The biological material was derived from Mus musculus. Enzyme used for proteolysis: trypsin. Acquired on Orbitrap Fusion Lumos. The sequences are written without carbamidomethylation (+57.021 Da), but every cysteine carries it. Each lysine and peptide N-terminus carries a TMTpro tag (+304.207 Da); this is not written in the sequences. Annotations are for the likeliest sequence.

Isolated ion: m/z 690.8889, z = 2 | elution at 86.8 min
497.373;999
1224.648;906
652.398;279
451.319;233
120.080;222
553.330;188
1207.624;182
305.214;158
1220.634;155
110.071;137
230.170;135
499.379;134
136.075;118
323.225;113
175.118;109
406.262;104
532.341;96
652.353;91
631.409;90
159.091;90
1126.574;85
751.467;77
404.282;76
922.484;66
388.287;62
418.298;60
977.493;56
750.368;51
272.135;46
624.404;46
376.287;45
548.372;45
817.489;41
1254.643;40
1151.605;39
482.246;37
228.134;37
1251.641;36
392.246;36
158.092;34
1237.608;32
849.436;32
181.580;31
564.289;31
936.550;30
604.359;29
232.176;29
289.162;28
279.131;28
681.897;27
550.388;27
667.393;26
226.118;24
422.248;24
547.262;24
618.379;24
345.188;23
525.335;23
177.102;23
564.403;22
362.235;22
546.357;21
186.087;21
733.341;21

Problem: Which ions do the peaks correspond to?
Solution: 120.080 is imm(F); 158.092 is y1-NH3; 159.091 is imm(W); 175.118 is y1; 272.135 is y2-NH3; 289.162 is y2; 305.214 is cleaved tag; 376.287 is a1; 404.282 is b1; 532.341 is b2; 547.262 is y4-NH3; 564.289 is y4; 631.409 is b3; 733.341 is y5-NH3; 750.368 is y5; 817.489 is b4; 849.436 is y6; 977.493 is y7

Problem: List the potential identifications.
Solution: {"VQVWFQNR": "99%"}

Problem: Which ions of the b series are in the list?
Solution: b1, b2, b3 and b4.